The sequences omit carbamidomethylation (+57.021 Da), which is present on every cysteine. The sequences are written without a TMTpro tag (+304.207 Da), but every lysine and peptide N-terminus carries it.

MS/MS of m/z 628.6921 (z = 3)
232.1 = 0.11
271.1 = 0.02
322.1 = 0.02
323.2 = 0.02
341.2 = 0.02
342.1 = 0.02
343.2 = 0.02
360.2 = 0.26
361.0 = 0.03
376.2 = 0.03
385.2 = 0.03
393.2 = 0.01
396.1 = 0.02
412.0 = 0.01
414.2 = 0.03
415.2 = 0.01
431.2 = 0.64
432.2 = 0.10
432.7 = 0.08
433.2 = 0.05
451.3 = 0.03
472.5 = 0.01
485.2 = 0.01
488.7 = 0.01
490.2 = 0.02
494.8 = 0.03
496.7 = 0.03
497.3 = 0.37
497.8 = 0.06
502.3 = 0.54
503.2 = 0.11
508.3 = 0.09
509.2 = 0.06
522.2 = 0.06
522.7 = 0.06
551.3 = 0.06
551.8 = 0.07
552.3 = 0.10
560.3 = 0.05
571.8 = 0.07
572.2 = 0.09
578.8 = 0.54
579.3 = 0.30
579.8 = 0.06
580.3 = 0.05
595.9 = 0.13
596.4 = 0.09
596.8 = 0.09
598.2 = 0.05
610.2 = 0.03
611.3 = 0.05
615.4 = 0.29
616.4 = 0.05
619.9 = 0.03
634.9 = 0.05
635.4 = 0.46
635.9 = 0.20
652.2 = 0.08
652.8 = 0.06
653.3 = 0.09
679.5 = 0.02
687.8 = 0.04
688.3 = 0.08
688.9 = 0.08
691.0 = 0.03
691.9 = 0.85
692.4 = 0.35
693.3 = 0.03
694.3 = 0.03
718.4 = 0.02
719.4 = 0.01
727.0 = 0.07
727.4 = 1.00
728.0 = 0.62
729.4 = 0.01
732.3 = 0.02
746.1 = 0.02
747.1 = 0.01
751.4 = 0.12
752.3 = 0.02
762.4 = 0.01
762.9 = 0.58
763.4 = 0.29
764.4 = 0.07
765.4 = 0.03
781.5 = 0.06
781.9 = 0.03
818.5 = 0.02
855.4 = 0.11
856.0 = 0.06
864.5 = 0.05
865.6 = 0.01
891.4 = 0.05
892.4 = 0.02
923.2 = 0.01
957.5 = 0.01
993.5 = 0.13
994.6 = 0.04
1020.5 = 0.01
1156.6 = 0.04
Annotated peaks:
y2 +GR 232.1
y3 +Q 360.2
y4 +A 431.2
y5 +A 502.3
y6 +L 615.4
y8 +YL 891.4
y9 +E 1020.5
b4 751.4
b5 +L 864.5
b6 +E 993.5
b6^2 497.3
b7 +Y 1156.6
b7^2 578.8
b8^2 +L 635.4
b9^2 +L 691.9
b10^2 +A 727.4
b11^2 +A 762.9
b13^2 +QG 855.4
y4-NH3 414.2
y3 isotope 361.0
y4 isotope 432.2
y5 isotope 503.2
y6 isotope 616.4
b4 isotope 752.3
b5 isotope 865.6
y8 isotope 892.4
b6 isotope 994.6
Proposed peptide: EFAVLEYLLAAQGR, probability 99%
PTMs: only the fixed ones; Precursor mass error: +3.6 ppm; Share of listed intensity explained: 58%; Bonds covered: 10 of 13; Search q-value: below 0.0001; Neutral mass: 1883.054 Da; Stretches of unproven order: E1-V4

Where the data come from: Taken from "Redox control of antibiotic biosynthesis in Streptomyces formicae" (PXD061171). Sampled organism(s): Streptomyces formicae. The proteins were cleaved with trypsin. Instrument used: Orbitrap Eclipse. Fragmentation used: CID. MS2 resolution: low (0.5 m/z tolerance).